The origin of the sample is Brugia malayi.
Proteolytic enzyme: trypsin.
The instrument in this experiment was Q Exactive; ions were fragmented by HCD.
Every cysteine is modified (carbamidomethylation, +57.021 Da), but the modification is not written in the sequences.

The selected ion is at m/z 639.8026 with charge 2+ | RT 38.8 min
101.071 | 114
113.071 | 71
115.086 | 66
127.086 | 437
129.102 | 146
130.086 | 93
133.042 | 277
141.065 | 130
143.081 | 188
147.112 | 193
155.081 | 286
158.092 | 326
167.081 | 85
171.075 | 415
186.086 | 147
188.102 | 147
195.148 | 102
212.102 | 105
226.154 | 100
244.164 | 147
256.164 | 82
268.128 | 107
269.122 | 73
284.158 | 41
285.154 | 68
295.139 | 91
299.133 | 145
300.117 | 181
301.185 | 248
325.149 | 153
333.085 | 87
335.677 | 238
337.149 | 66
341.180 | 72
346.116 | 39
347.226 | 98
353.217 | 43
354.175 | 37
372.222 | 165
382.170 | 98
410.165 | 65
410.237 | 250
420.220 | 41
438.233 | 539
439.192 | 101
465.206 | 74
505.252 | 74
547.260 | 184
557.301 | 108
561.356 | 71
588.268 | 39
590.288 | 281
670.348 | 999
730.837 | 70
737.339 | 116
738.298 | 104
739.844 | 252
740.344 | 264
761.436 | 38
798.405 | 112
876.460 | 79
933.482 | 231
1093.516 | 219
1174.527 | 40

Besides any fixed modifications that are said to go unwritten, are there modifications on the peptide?
No.

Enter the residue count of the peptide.
Length: 12 residues.

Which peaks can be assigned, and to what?
129.10 (y(1)-H2O) | 130.09 (y(1)-NH3) | 133.04 (C(cam) immonium) | 147.11 (y(1)) | 158.09 (a(2)) | 186.09 (b(2)) | 346.12 (b(3)) | 347.23 (y(3)) | 547.26 (y(10)++) | 561.36 (y(5)) | 761.44 (y(7)) | 876.46 (y(8)) | 933.48 (y(9)) | 1093.52 (y(10))

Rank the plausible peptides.
NACGDAETITVK
Reliability: 99%
Alternative assignments: -

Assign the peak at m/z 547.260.
The ion y(10)++ gives the peak at m/z 547.260; it corresponds to the last 10 residues (CGDAETITVK), charge 2+.

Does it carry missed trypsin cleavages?
Count: 0.

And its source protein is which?
Bm7212 (bma-cand-1, A0A0K0JRD2), residues 428 to 439.